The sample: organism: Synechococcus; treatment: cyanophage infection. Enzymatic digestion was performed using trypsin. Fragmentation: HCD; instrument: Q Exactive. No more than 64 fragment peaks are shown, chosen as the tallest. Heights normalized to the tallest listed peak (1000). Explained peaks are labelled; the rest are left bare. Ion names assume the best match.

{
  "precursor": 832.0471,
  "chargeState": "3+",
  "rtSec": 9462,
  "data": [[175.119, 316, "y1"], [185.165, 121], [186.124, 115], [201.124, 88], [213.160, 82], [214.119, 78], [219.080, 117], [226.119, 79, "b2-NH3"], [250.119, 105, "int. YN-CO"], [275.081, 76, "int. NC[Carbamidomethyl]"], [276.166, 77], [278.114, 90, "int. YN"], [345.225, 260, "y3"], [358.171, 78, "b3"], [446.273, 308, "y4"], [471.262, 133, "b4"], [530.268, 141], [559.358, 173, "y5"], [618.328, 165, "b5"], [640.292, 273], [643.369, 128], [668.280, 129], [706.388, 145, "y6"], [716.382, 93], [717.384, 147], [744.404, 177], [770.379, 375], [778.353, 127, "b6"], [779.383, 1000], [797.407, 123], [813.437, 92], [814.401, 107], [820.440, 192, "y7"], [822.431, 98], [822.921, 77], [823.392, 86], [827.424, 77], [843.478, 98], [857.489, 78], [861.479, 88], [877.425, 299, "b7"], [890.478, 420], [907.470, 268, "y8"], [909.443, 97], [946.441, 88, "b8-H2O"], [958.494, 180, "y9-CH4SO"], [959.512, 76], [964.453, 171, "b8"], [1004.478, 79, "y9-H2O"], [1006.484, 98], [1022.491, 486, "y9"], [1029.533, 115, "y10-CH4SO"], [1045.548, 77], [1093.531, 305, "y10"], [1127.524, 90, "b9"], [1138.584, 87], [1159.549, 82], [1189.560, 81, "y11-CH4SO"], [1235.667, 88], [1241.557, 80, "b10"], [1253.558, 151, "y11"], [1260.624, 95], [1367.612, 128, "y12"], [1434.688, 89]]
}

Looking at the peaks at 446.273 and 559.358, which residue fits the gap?
The peaks are 113.085 apart, matching leucine or isoleucine (L/I) with residue mass 113.084.

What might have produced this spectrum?
NKDIFC[Carbamidomethyl]VSYNC[Carbamidomethyl]ADSNM[Oxidation]LTGLR - high

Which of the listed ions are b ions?
b3, b4, b5, b6, b7, b8, b9 and b10.

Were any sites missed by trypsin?
1 in total, after K2.